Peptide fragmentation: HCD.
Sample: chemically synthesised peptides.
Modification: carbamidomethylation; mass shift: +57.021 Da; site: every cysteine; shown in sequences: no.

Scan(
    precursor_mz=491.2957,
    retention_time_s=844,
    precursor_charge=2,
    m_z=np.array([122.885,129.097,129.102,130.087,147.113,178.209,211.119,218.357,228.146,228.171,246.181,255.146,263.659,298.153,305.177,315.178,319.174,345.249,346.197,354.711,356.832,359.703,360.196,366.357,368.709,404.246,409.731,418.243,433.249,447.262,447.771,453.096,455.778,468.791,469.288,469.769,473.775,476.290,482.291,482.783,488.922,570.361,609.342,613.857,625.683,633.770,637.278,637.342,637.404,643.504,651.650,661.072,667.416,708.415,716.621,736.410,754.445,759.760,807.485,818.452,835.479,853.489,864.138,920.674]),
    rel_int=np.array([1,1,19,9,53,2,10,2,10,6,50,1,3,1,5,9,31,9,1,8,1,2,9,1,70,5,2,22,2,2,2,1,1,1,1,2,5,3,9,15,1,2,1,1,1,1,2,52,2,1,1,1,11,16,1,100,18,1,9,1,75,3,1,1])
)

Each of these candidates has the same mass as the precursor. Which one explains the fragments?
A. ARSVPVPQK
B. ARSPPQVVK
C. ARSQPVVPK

ARSPPQVVK, labeled B.

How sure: confident
Assignments:
  736.41 b(7)
  835.48 b(8)
  368.71 b(7)^2
  147.11 y(1)
  637.34 b(6)
  246.18 y(2)
  319.17 b(6)^2
  418.24 b(8)^2
  129.10 y(1)-H2O
  754.45 y(7)
  708.42 a(7)
  482.78 parent-NH3^2
  667.42 y(6)
  228.15 b(2)
  211.12 b(2)-NH3
  130.09 y(1)-NH3
  345.25 y(3)
  315.18 b(3)
  360.20 b(7)-NH3^2
  482.29 parent-H2O^2
  807.49 a(8)
  228.17 y(2)-H2O
  447.26 y(8)-NH3^2
  409.73 b(8)-NH3^2
  359.70 b(7)-H2O^2
  570.36 y(5)
  818.45 b(8)-NH3
  255.15 b(5)^2
  298.15 b(3)-NH3
  609.34 a(6)
  455.78 y(8)^2